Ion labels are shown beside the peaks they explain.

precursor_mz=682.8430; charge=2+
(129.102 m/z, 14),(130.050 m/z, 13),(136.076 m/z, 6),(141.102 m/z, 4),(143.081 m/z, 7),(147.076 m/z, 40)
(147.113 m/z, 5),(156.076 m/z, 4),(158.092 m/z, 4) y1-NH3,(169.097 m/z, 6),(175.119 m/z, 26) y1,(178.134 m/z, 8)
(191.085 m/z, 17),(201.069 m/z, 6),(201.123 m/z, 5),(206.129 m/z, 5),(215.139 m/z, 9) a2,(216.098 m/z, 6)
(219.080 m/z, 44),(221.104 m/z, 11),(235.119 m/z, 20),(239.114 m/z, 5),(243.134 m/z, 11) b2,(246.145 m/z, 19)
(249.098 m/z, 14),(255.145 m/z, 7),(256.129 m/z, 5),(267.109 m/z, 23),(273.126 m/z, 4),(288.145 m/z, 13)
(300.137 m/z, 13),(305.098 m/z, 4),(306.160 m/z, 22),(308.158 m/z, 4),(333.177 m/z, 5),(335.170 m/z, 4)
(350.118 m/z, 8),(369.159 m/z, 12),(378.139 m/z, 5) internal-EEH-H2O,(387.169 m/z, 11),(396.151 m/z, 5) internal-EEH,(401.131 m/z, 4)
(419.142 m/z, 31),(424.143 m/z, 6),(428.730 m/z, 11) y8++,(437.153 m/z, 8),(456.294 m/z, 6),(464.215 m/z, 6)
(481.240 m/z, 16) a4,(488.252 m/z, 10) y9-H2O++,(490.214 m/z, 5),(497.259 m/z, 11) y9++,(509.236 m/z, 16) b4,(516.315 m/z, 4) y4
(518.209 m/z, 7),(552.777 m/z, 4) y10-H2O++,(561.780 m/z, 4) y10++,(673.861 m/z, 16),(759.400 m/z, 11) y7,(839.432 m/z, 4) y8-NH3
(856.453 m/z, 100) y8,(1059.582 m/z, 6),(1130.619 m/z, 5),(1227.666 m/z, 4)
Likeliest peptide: LEEHPGGEEVLR 0.99
Modifications: none | Chemical formula: C58H93N17O21 | Theoretical neutral mass: 1363.6732 Da | Error: -1.3 ppm | Matched intensity: 34% | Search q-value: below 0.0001 | Protein: Cytochrome b5 (Cyb5a, P56395) | Taxon: Mus musculus | Precursor neutral mass: 1363.671 Da | Termini: one end was not made by the enzyme | Residues whose order the peaks leave open: L1-E2, G6-E8, E9-L11

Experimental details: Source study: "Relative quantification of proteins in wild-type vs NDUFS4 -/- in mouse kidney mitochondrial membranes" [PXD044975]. The sample comes from Mus musculus. Recorded for this sample: material: kidney mitochondrial membranes; genotype: wild type; health: healthy; time: age 4-5 weeks. Proteins were proteolysed with trypsin. Instrument = Q Exactive HF; fragmentation = HCD.